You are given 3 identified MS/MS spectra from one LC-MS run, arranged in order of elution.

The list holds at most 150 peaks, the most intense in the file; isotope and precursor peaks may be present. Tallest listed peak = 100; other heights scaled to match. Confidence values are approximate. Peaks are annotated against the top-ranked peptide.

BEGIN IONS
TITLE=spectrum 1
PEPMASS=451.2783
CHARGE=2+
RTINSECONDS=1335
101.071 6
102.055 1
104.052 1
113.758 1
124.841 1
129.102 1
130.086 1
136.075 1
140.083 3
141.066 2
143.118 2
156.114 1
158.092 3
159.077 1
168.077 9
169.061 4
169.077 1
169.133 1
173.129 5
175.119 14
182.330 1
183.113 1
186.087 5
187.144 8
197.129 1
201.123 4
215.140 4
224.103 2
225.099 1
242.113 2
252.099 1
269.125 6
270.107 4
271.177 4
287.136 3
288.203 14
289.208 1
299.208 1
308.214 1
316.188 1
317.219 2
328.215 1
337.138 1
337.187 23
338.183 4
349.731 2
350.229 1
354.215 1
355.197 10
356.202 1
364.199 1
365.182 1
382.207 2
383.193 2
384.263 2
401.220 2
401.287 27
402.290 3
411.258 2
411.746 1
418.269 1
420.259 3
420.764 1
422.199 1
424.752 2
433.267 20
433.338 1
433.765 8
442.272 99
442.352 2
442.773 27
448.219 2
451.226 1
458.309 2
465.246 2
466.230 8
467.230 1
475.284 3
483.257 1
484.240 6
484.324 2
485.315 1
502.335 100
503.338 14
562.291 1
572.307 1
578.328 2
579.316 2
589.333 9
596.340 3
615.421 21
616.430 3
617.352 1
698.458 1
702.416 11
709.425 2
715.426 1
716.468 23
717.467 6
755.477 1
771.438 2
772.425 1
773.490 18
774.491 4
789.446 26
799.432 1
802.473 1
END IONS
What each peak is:
  175.119 y1 +R
  288.203 y2 +I
  401.287 y3 +I
  502.335 y4 +T
  615.421 y5 +I
  308.214 y5^2
  716.468 y6 +T
  773.490 y7 +G
  186.087 b2 +QG
  287.136 b3 +T
  271.177 y2-17
  384.263 y3-17
  484.324 y4-18
  299.208 y5-18^2
  698.458 y6-18
  349.731 y6-18^2
  755.477 y7-18
  168.077 b2-18
  169.061 b2-17
  269.125 b3-18
  270.107 b3-17
  382.207 b4-18
  383.193 b4-17
  483.257 b5-18
  484.240 b5-17
  596.340 b6-18
  709.425 b7-18
  101.071 a1
  158.092 a2
  442.272 prec-18^2
  141.066 int. GT-18
  159.077 int. GT
  187.144 int. TI-28
  197.129 int. TI-18
  215.140 int. TI
  316.188 int. TIT
  289.208 y2+i
  350.229 y6-18^2+i
  402.290 y3+i
  442.773 prec-18^2+i
  503.338 y4+i
  616.430 y5+i
  717.467 y6+i
  774.491 y7+i
Peptide call: QGTITIIR
ID confidence: 0.99
Modified residues: none
Precursor error: +3.1 ppm
Protein match: Ig-like domain-containing protein (Celly_1322, F0RHA8)
Protein positions: 744-751

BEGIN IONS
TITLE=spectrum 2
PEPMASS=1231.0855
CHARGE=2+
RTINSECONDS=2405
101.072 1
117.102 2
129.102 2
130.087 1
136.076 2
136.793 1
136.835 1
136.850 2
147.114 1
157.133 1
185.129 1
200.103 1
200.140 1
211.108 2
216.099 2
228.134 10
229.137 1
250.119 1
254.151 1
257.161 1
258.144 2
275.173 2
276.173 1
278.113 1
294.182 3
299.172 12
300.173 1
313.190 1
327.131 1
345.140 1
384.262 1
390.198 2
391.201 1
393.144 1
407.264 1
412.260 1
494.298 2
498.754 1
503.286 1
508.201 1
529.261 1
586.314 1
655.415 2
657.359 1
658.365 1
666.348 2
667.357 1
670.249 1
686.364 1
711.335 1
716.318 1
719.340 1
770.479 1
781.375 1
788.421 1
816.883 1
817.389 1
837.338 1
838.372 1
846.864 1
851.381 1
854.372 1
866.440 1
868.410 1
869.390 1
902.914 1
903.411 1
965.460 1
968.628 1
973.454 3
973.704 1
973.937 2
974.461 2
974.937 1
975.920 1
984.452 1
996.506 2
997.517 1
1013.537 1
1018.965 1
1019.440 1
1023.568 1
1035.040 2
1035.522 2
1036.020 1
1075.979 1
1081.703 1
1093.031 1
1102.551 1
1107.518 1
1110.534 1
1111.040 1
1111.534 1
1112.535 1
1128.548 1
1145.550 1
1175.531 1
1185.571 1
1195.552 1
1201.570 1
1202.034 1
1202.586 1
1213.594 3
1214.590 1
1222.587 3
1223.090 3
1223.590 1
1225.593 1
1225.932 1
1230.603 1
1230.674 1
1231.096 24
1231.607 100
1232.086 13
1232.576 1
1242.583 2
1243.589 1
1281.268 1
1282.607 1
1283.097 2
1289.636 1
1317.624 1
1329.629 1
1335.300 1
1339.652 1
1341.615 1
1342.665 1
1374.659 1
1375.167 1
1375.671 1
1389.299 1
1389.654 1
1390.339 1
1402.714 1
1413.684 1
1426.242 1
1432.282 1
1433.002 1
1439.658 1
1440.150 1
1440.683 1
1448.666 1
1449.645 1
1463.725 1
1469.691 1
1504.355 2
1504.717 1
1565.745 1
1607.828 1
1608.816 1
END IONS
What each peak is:
  147.114 y1 +K
  294.182 y2 +F
  407.264 y3 +L
  494.298 y4 +S
  657.359 y5 +Y
  1013.537 y8 +NEL
  1128.548 y9 +D
  1607.828 y13
  1035.040 y17^2
  278.113 b2 +NY
  393.144 b3 +D
  670.249 b5 +NY
  854.372 b7 +LA
  1107.518 b9 +PR
  1448.666 b12 +PED
  902.914 b15^2 +NEL
  984.452 b16^2 +Y
  129.102 y1-18
  130.087 y1-17
  276.173 y2-18
  996.506 y8-17
  1110.534 y9-18
  1111.534 y9-17
  837.338 b7-17
  716.318 b12-17^2
  975.920 b16-17^2
  1018.965 b17-18^2
  1019.440 b17-17^2
  1075.979 b18-17^2
  250.119 a2
  1222.587 prec-17^2
  1231.096 prec^2
  391.201 int. NYL
  136.076 Imm-Y
  658.365 y5+i
  903.411 b15^2+i
  997.517 y8-17+i
  1112.535 y9-17+i
  1223.090 prec-17^2+i
  1223.590 prec-17^2+2i
Peptide call: NYDNYLAPRPEDNELYSLFK
ID confidence: 0.99
Modified residues: none
Precursor error: -1.3 ppm
Protein match: Glycoside hydrolase family 43 (Celly_0437, F0R9F0)
Protein positions: 45-64

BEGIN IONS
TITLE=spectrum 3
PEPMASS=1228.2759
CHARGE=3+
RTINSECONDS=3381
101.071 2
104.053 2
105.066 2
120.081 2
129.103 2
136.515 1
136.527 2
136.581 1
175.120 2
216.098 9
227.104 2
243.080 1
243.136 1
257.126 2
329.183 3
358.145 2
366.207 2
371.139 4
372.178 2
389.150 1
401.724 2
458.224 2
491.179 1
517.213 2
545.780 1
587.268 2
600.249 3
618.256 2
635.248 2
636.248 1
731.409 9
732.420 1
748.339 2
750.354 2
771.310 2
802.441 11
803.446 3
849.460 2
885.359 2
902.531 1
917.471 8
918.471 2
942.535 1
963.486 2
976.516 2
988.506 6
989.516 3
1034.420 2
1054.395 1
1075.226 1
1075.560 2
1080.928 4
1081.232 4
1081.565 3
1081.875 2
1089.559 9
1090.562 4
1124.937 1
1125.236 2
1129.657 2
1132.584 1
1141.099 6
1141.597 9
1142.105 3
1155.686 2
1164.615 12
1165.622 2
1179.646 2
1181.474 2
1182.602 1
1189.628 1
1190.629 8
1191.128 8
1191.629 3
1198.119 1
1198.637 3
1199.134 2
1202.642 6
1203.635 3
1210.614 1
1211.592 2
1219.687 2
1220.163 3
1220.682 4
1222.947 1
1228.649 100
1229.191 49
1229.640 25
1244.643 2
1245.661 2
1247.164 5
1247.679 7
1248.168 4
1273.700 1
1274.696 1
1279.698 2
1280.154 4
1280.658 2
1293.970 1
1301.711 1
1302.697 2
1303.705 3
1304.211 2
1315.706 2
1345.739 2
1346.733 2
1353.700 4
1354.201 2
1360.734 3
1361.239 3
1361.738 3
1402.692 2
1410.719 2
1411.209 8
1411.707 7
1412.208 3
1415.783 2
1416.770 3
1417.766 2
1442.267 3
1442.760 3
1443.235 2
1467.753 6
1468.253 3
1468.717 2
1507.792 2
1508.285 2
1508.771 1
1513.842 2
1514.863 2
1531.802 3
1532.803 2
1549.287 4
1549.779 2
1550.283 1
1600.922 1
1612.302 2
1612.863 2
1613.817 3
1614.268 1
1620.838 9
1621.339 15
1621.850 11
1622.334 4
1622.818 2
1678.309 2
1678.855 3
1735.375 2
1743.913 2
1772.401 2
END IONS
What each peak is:
  175.120 y1 +R
  902.531 y8
  1129.657 y10 +NI
  1345.739 y12 +TD
  1416.770 y13 +A
  1141.099 y22^2
  1198.119 y23^2 +N
  1410.719 y26^2 +DFY
  216.098 b2 +SQ
  329.183 b3 +I
  458.224 b4 +E
  587.268 b5 +E
  1132.584 y22-17^2
  101.071 Imm-Q
  104.053 Imm-M
  120.081 Imm-F
  1141.597 y22^2+i
  1142.105 y22^2+2i
  1346.733 y12+i
  1417.766 y13+i
Peptide call: SQIEEYIDFYNGAGVQHMALATDNIIETVTALR
ID confidence: 0.90
Modified residues: none
Precursor error: +2.0 ppm
Protein match: 4-hydroxyphenylpyruvate dioxygenase (Celly_1077, F0REV1)
Protein positions: 253-285

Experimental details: Organisms in this study: Cellulophaga lytica and Pseudosulfitobacter pseudonitzschiae. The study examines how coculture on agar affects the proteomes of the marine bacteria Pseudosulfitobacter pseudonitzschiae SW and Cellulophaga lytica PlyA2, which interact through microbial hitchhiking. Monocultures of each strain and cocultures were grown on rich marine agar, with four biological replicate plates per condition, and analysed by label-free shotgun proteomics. Conditions of this sample: material: cells from agar colonies; medium: RMAR agar (1.2% agar). Digestion was done with trypsin. Setup: Orbitrap Exploris 480, HCD.